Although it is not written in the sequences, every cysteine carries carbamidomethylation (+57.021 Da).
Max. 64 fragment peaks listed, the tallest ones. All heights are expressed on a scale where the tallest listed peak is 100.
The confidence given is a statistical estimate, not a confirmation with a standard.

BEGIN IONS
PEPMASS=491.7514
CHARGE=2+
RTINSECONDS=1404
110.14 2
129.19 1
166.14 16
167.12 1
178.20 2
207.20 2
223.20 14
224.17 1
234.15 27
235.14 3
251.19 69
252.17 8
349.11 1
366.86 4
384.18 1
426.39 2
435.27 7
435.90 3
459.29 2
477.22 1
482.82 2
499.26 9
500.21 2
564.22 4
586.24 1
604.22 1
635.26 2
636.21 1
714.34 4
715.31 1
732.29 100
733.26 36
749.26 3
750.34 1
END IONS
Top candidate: LHPASGADSK [almost certain]
Modifications: none
Elemental formula: C41H67N13O15
Calculated mass: 981.4880 Da
Precursor error: +0.3 ppm
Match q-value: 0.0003
Order taken from the database: S5-A7, S9-K10
Assignments:
234.15	y2
349.11	y3
564.22	y6
635.26	y7
732.29	y8
366.86	y8(2+)
435.27	y9(2+)
251.19	b2
749.26	b8
459.29	y5-H2O
714.34	y8-H2O
223.20	a2
110.14	imm(H)
733.26	y8 iso1
750.34	b8 iso1

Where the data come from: Digest: trypsin. Fragmentation technique: HCD. Low-resolution MS/MS; allow 0.5 m/z on fragment masses.